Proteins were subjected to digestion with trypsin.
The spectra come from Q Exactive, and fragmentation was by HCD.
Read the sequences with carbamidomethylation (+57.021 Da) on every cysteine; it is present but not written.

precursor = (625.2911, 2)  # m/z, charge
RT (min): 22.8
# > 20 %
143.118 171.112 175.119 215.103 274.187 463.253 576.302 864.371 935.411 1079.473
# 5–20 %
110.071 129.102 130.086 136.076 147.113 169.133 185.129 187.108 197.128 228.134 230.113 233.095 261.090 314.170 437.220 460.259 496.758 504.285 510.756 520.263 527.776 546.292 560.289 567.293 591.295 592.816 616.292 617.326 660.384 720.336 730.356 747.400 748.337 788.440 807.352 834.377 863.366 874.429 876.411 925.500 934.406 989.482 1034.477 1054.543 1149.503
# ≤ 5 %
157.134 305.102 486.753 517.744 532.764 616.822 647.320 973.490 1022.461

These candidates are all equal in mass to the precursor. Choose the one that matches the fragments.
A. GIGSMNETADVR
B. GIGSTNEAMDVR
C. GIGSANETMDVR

The peptide is GIGSTNEAMDVR (B). Matches among the b and y ions: 8 for A, 11 for B and 9 for C.

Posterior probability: 90%
What each peak is: 143.118 = a2, 171.112 = b2, 175.119 = y1, 228.134 = b3, 274.187 = y2, 520.263 = y4, 591.295 = y5, 616.292 = precursor-H2O 2+, 720.336 = y6, 834.377 = y7, 935.411 = y8, 1022.461 = y9, 1079.473 = y10